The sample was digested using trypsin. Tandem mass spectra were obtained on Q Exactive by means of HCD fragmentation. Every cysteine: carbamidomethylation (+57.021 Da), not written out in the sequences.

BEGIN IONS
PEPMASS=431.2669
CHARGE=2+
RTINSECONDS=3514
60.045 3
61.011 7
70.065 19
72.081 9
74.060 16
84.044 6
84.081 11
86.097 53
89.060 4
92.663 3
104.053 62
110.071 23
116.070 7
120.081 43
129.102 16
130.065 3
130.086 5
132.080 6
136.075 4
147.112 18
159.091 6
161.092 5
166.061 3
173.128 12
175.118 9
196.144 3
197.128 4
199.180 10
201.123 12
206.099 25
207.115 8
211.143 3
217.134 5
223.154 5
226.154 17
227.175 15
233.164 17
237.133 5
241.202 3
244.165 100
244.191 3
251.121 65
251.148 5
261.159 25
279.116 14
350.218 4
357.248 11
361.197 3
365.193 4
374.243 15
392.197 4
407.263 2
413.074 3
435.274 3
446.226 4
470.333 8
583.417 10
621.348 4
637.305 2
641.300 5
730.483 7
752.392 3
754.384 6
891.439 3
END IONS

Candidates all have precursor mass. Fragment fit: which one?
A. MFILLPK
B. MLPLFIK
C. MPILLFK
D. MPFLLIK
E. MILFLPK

Answer: A

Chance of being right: 0.99
Peaks accounted for:
y2	244.17
a2	251.12
immonium M	104.05
immonium L/I	86.10
immonium F	120.08
internal FI	261.16
immonium P	70.07
y1	147.11
internal FI-CO	233.16
y2-H2O	226.15
y1-H2O	129.10
internal FIL	374.24
internal IL	227.18
b2	279.12
y3	357.25
immonium K-NH3	84.08
y5	583.42
internal IL-CO	199.18
y4	470.33
y6	730.48
y1-NH3	130.09
b3	392.20
internal LP	211.14